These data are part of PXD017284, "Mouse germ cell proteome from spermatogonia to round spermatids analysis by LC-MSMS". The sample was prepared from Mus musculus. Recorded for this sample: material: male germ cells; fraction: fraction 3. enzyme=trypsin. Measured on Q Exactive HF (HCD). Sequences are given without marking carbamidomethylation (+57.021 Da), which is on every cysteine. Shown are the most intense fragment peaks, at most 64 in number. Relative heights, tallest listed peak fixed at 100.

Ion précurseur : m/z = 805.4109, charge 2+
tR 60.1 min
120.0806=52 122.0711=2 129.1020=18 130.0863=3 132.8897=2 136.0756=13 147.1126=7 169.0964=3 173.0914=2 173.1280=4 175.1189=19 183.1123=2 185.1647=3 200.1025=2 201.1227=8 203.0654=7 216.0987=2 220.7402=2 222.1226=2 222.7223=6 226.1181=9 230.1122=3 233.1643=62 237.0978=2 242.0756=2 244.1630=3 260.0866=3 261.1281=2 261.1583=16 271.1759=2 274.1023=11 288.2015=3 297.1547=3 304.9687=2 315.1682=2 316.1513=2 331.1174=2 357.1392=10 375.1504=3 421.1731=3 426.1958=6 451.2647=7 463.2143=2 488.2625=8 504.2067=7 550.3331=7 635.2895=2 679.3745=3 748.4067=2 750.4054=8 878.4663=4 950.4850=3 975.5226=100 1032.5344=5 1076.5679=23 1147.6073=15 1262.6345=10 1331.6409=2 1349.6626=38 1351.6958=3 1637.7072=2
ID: FISDATPQAEVYLR
Posterior probability: 0.99
Elemental formula: C73H112N18O23
Monoisotopic mass: 1608.8148 Da
Mass error: -4.7 ppm
Bond coverage: 12 of 13
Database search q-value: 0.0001
Species: Mus musculus
Observed mass: 1608.807 Da
Peak assignments:
120.0806 → Imm-F
136.0756 → Imm-Y
173.0914 → int. AT
173.1280 → int. IS-CO
175.1189 → y1+
183.1123 → int. IS-H2O
200.1025 → int. QA
201.1227 → int. IS
203.0654 → int. SD
226.1181 → int. PQ
233.1643 → a2+
261.1583 → b2+
271.1759 → y2-NH3+
274.1023 → int. SDA
288.2015 → y2+
297.1547 → int. PQA
316.1513 → int. ISD
375.1504 → int. SDAT
426.1958 → int. PQAE
451.2647 → y3+
463.2143 → b4+
488.2625 → y8++
550.3331 → y4+
679.3745 → y5+
750.4054 → y6+
878.4663 → y7+
975.5226 → y8+
1076.5679 → y9+
1147.6073 → y10+
1262.6345 → y11+
1331.6409 → y12-H2O+
1349.6626 → y12+